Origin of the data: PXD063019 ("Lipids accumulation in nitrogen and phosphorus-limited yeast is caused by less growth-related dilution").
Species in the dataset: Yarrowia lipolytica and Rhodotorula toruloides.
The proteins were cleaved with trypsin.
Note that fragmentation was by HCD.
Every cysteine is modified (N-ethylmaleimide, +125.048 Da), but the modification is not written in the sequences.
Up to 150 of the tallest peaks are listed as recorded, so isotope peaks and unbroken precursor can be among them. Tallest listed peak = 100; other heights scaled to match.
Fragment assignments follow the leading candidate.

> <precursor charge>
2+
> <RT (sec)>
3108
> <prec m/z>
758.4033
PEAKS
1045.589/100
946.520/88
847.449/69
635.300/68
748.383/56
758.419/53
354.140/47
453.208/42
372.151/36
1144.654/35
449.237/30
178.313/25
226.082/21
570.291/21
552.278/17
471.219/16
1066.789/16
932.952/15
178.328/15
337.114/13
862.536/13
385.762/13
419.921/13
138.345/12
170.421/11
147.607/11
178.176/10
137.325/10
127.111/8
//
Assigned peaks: 226.082 is b2-H2O, 354.140 is b3-H2O, 372.151 is b3, 449.237 is y5, 453.208 is b4-H2O, 471.219 is b4, 552.278 is b5-H2O, 570.291 is b5, 635.300 is y7, 748.383 is y8, 847.449 is y9, 946.520 is y10, 1045.589 is y11, 1144.654 is y12
Hits:
1) ENQVVVVIGETGSGK (99%)
Mods: none | Calculated monoisotopic mass: 1514.7940 Da | Error: -1.3 ppm | Bond coverage: 7 of 14 | Neutral mass: 1514.792 Da | Residues whose order the peaks leave open: E1-Q3, G9-E10, T11-K15